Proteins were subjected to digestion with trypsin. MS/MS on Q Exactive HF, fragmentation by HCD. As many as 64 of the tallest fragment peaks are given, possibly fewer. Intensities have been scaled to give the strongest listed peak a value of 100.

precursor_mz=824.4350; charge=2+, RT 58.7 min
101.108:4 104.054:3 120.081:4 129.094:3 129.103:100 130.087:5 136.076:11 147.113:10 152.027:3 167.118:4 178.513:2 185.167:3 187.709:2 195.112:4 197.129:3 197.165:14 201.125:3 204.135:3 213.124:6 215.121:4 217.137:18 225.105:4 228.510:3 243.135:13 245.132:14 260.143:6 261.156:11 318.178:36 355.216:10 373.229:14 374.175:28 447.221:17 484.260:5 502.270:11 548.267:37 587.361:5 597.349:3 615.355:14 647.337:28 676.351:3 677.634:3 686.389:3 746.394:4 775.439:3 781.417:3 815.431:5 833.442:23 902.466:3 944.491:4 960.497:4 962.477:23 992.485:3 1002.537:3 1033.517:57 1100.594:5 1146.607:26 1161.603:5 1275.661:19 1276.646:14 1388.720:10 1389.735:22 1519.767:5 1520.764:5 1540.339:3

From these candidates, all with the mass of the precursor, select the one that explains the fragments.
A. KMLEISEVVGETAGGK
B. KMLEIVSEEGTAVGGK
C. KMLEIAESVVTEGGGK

KMLEIAESVVTEGGGK (C). Matches among the b and y ions: 12 for A, 12 for B and 23 for C.

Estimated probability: 99%
Peak assignments: a1 = 101.108; M immonium = 104.054; y1-H2O = 129.103; y1-NH3 = 130.087; y1 = 147.113; VT internal = 201.125; y2 = 204.135; ML-CO internal = 217.137; LE internal = 243.135; ML internal = 245.132; b2 = 260.143; y3 = 261.156; y4 = 318.178; b3-H2O = 355.216; b3 = 373.229; MLE internal = 374.175; y5 = 447.221; b4-H2O = 484.260; b4 = 502.270; y6 = 548.267; a5 = 587.361; b5-H2O = 597.349; b5 = 615.355; y7 = 647.337; b6 = 686.389; y8 = 746.394; b7 = 815.431; y9 = 833.442; b8 = 902.466; y10 = 962.477; y11 = 1033.517; b10 = 1100.594; y12 = 1146.607; y13 = 1275.661; y14 = 1388.720; y15 = 1519.767; y15 isotope = 1520.764